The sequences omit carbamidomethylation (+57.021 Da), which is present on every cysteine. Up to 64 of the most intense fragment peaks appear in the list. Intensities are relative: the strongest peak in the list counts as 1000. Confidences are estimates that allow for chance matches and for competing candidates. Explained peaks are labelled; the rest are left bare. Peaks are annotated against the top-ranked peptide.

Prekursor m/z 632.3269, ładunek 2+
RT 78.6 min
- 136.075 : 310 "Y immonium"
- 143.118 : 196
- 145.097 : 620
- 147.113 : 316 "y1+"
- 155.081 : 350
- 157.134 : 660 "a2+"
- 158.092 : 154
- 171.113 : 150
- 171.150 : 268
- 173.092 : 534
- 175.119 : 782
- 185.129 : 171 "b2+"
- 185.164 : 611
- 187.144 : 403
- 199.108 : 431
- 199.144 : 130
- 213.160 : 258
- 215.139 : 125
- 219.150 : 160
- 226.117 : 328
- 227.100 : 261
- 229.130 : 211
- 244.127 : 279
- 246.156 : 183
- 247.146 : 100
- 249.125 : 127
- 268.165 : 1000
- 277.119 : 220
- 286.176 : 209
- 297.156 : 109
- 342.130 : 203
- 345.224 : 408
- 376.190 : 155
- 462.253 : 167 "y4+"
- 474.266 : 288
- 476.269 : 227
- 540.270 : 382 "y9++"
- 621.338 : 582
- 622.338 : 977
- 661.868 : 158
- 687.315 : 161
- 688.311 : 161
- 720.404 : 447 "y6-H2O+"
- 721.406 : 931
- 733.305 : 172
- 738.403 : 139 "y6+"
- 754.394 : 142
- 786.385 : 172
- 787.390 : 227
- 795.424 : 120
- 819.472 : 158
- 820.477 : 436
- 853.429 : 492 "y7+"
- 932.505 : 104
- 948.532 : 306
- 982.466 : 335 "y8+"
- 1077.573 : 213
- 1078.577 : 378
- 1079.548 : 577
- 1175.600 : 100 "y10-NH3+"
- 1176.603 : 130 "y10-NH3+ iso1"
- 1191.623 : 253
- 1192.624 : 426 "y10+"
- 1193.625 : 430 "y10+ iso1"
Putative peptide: ALPEDYLDTVK
Est. probability: 99%
Also possible: -
PTMs: none; Calculated mass: 1262.6394 Da; Precursor error: -0.1 ppm; Share of listed intensity explained: 22%; Backbone bonds with an ion: 7 of 10; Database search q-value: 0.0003; Species: Cupriavidus metallidurans; Order not shown by the fragments: Y6-L7, D8-V10

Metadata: Organism of origin: Cupriavidus metallidurans CH34. Recorded for this sample: medium: Tris-buffered mineral salt medium with sodium gluconate. The proteins underwent trypsin digestion. These are HCD spectra acquired on Orbitrap Exploris 480.